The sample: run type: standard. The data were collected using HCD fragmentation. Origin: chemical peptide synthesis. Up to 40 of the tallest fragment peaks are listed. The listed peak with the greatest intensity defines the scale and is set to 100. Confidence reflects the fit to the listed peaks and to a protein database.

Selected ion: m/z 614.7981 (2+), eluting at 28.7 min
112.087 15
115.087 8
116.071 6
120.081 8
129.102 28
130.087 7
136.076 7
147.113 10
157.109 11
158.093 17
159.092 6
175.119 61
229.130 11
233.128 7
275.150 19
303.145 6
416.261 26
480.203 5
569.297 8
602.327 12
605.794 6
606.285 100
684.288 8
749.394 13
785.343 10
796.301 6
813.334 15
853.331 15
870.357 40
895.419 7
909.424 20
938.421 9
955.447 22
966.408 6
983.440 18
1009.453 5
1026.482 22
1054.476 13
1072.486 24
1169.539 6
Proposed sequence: RYC(cam)FGEGLAR, 0.99
Molecular formula: C53H81N17O15S; Monoisotopic mass: 1227.5819 Da; Precursor mass error: -0.2 ppm; Explained intensity: 80%; Bonds covered: 9 of 9; Observed mass: 1227.582 Da; Order taken from the database: none
Marked peaks: 112.087 (imm(R-NH3)), 120.081 (imm(F)), 136.076 (imm(Y)), 157.109 (y1-H2O), 158.093 (y1-NH3), 175.119 (y1), 229.130 (y2-NH3), 303.145 (b2-NH3), 416.261 (y4), 480.203 (b3), 602.327 (y6), 605.794 (parent-H2O 2+), 606.285 (parent-NH3 2+), 684.288 (b5), 749.394 (y7), 785.343 (a6), 796.301 (b6-NH3), 813.334 (b6), 853.331 (b7-NH3), 870.357 (b7), 909.424 (y8), 955.447 (a8), 966.408 (b8-NH3), 983.440 (b8), 1026.482 (a9), 1054.476 (b9), 1072.486 (y9)